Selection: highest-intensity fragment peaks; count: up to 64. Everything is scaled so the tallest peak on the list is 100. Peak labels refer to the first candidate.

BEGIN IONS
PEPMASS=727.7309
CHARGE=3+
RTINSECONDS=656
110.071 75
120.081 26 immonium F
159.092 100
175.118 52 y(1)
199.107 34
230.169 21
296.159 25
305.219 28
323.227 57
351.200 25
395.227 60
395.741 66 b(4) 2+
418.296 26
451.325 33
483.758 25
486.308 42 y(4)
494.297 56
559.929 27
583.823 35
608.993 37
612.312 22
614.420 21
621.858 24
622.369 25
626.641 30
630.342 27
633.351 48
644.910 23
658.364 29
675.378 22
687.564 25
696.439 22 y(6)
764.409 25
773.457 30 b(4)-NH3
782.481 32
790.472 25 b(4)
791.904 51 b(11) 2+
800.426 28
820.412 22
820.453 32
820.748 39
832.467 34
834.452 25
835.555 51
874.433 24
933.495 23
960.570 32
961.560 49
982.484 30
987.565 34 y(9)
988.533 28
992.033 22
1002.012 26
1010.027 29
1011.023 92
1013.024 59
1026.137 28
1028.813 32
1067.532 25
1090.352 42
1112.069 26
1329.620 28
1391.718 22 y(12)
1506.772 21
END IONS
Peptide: [+304.2071]-TRLDC[+57.0215]PFFGSPIPTLR, 90%
PTMs: a TMTpro tag on the N-terminus and carbamidomethylation on C5
Molecular formula: C93[13C]7H158N24[15N]2O26S
Precursor mass error: -1.3 ppm
Explained intensity: 17%
Taxon: Homo sapiens

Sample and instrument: Sample source (organism): Homo sapiens. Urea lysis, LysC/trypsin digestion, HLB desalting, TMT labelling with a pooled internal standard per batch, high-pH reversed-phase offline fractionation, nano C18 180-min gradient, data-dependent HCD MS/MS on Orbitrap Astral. Recorded for this sample: run type: fraction series; material: spinal cord tissue; extract: high-pH reversed-phase peptide fraction; fraction: 25. Protein digestion was performed with trypsin. Instrument: Orbitrap Astral, HCD.